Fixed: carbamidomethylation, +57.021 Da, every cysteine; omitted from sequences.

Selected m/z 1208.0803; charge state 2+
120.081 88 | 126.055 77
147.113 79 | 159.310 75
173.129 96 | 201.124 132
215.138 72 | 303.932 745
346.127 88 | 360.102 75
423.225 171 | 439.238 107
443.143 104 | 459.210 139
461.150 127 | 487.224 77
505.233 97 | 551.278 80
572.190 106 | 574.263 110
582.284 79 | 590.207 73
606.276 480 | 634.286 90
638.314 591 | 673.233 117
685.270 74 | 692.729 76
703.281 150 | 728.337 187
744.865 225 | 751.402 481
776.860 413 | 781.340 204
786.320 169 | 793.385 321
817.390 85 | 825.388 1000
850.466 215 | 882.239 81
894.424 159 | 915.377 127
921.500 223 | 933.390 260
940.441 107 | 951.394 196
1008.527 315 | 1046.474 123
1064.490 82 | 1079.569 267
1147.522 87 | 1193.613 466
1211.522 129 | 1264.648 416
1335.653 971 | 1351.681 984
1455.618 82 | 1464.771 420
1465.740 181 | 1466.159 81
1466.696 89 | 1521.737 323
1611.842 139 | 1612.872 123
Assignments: y1 at 147.113, y3 at 423.225, y4 at 551.278, y5 at 638.314, y6 at 751.402, y7 at 850.466, y8 at 921.500, y9 at 1008.527, y10 at 1079.569, y11 at 1193.613, y12 at 1264.648, y13 at 1351.681, y14 at 1464.771, y15 at 1611.842, b2 at 215.138, b4 at 459.210, b6 at 703.281, b8 at 951.394, b9 at 1064.490, b6-H2O at 685.270, b7-H2O at 786.320, b8-H2O at 933.390, b9-H2O at 1046.474, int LS-CO at 173.129, int LS at 201.124, int TED at 346.127, int EDD at 360.102, int TEDD at 461.150, imm(F) at 120.081
First choice: LTEDDETFLSANASAVLSQFEK (prob. 0.99)
Molecular formula: C105H163N25O40 | Theoretical neutral mass: 2414.1489 Da | Error: -1.2 ppm | Explained intensity: 48% | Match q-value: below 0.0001 | From protein: Protein LZIC (Lzic, Q8K3C3) | Protein's organism: Mus musculus | Precursor neutral mass: 2414.146 Da | Order not fixed by the main ion series: L1-T2, E3-D4, D5-E6, F20-E21
Likely interfering peptide: EFVEEFIWPAVQSSALYEDR, 2+, precursor 1208.08. Ions: b6 at 781.340, b7 at 894.424, y8 at 940.441, y12 at 1335.653, y13 at 1521.737

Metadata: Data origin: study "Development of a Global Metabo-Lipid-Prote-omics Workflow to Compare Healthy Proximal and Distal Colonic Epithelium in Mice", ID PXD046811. Organism of origin: Mus musculus. The sample: genotype: wild type; health: healthy. Protease for the digest: trypsin. MS/MS on Q Exactive HF-X, fragmentation by HCD.